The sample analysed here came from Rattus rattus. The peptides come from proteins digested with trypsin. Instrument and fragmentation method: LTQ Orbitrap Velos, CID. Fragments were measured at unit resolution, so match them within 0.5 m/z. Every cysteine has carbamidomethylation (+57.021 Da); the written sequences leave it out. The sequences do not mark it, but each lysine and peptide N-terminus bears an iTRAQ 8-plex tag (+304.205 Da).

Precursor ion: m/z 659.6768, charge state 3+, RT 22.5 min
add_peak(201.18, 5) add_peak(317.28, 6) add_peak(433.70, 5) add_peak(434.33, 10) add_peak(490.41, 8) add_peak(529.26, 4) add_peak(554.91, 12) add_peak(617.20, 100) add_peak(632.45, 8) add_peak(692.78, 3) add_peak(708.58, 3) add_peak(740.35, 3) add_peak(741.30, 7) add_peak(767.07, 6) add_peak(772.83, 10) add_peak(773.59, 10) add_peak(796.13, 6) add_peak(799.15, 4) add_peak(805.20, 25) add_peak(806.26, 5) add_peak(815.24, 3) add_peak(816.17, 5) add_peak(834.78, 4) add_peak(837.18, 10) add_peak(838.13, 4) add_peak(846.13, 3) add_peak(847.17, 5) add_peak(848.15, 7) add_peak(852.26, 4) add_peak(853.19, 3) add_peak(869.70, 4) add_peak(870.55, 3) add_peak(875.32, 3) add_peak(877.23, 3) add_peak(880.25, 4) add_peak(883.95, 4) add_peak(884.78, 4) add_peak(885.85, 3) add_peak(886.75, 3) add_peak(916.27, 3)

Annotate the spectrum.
{"317.28": "y3", "772.83": "y10²⁺", "434.33": "b1", "490.41": "b3²⁺", "554.91": "b4²⁺"}

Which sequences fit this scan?
* EKLEM[Oxidation]EM[Oxidation]EAAR | secure, 99%

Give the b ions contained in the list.
b1, b3 and b4.